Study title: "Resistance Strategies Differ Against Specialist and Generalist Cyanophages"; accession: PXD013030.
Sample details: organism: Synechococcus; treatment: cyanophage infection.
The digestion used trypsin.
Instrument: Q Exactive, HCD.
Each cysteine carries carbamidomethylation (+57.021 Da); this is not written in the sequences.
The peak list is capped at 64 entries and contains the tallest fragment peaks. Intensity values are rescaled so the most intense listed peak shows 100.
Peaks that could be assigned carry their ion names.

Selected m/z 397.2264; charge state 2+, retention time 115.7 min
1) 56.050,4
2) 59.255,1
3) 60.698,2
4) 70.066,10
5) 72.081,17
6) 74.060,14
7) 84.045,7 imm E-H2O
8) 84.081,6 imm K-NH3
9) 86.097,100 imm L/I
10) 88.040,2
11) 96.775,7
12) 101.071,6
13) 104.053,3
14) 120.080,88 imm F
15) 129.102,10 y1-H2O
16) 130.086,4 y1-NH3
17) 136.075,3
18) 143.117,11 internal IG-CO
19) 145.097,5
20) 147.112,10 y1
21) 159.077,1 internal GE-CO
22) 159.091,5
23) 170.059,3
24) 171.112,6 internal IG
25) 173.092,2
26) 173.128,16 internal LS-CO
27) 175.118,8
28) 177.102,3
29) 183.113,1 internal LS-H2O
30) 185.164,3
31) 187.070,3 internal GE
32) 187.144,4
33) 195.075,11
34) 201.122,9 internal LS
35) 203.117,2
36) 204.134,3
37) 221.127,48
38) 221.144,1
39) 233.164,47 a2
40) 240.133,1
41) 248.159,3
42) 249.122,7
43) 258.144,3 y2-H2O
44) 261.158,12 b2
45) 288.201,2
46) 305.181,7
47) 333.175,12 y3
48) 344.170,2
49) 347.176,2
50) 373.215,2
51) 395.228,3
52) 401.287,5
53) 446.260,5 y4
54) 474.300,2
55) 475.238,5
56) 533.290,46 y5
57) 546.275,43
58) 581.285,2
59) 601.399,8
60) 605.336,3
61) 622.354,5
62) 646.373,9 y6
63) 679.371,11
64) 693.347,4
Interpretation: FLSIGEK
Est. probability: 0.80
Close rivals: FISIGEK [0.15]
Observed mass: 792.438 Da